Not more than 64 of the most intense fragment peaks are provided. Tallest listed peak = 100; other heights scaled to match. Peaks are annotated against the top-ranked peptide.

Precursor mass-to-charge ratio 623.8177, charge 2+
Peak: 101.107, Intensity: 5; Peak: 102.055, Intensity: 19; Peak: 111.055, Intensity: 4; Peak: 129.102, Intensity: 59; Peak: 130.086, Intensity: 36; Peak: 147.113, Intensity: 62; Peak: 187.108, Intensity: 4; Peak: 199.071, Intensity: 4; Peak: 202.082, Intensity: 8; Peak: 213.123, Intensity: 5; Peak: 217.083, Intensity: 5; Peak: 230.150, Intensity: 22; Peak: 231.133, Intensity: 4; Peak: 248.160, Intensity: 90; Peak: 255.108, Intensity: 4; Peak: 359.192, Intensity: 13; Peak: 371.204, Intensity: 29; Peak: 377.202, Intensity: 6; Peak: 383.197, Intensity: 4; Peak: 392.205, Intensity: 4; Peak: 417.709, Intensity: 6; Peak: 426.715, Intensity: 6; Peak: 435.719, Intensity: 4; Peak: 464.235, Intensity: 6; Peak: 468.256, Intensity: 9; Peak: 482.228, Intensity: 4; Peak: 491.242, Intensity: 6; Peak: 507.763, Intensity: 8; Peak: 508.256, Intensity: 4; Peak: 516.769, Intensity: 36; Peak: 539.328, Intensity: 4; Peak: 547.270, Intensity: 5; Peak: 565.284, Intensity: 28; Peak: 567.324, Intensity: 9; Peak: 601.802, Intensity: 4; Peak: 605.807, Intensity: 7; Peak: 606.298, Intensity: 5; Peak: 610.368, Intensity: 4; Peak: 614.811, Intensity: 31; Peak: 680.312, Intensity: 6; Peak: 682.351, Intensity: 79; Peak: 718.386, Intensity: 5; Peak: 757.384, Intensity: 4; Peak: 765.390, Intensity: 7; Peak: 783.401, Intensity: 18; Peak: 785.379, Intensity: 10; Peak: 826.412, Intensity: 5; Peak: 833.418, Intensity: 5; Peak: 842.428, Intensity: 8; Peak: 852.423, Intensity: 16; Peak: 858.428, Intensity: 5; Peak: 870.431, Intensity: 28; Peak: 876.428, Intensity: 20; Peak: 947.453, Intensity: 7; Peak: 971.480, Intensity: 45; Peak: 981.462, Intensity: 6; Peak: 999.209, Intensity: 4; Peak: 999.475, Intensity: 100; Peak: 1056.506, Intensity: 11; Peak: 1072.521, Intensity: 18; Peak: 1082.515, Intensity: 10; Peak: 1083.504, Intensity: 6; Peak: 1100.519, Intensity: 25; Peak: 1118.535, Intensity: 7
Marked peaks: y1 +K = 147.113; y2 +T = 248.160; y3 +E = 377.202; y4 +S = 464.235; y5 +T = 565.284; y6 +D = 680.312; y8 +PV = 876.428; y9^2+ +R = 516.769; b3 +VDR = 371.204; b4 +P = 468.256; b5 +V = 567.324; b6 +D = 682.351; b7 +T = 783.401; b7^2+ = 392.205; b8 +S = 870.431; b8^2+ = 435.719; b9 +E = 999.475; b10 +T = 1100.519; y1-18 = 129.102; y1-17 = 130.086; y2-18 = 230.150; y2-17 = 231.133; y3-18 = 359.192; y5-18 = 547.270; y8-18 = 858.428; y9-18^2+ = 507.763; y9-17^2+ = 508.256; b7-18 = 765.390; b7-18^2+ = 383.197; b8-18 = 852.423; b8-18^2+ = 426.715; b9-18 = 981.462; b10-18 = 1082.515; b10-17 = 1083.504; a2 = 187.108; a5 = 539.328; a9 = 971.480; a10 = 1072.521; p-18^2+ = 614.811; DT-18 internal = 199.071; DT internal = 217.083; imm(K) = 101.107; imm(E) = 102.055
Possible peptides:
1. VDRPVDTSETK: 0.99
Elemental formula: C51H87N15O21; Mass error: +0.6 ppm; From protein: Titin (Ttn, A2ASS6); Protein positions: 1970-1980; Residues the ladder does not order: V1-D2

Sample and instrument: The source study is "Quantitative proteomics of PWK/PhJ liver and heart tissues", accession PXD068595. Material from Mus musculus was analysed. Study of the PWK/PhJ mouse as a model of diet-induced steatohepatitis with cardiac dysfunction. Male and female mice housed at thermoneutral or room temperature were fed chow or Western diet, and liver and heart tissues were profiled by label-free proteomics. Tissue powder lysed in guanidine hydrochloride, reduced, alkylated, trypsin digested, SPE desalted; nanoLC on 50 cm C18 column, Orbitrap Exploris 480, BoxCar DDA acquisition for individual samples; high-pH fractionated pooled library acquired by DDA. Enzymatic digestion was performed using trypsin. Instrument and fragmentation method: Orbitrap Exploris 480, HCD.